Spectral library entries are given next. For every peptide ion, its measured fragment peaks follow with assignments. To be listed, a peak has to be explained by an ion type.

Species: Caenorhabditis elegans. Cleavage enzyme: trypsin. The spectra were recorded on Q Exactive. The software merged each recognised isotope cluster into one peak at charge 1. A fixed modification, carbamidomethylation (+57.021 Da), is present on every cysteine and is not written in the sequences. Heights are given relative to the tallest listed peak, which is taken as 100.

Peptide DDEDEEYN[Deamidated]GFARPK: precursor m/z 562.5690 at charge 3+
147.112 10 y1
203.066 37 a2
231.061 45 b2
244.165 12 y2
338.201 6 y6++
356.109 6 int EDE-H2O
374.117 15 int EDE
395.715 17 y7++
471.304 28 y4
477.246 4 y8++
532.763 5 y9-H2O++
618.374 9 y5
663.799 6 y11++
675.392 60 y6
790.420 100 y7
953.482 21 y8
Posterior probability: 0.99

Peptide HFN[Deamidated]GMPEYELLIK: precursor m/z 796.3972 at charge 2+
147.113 46 y1
257.139 93 a2
260.197 17 y2
285.133 100 b2
439.176 9 b4-H2O
588.224 13 b5
588.309 18 y10-NH3++
814.324 12 b7
1004.566 10 y8
1106.413 11 b9
1219.505 22 b10
1307.648 74 y11
Posterior probability: 0.90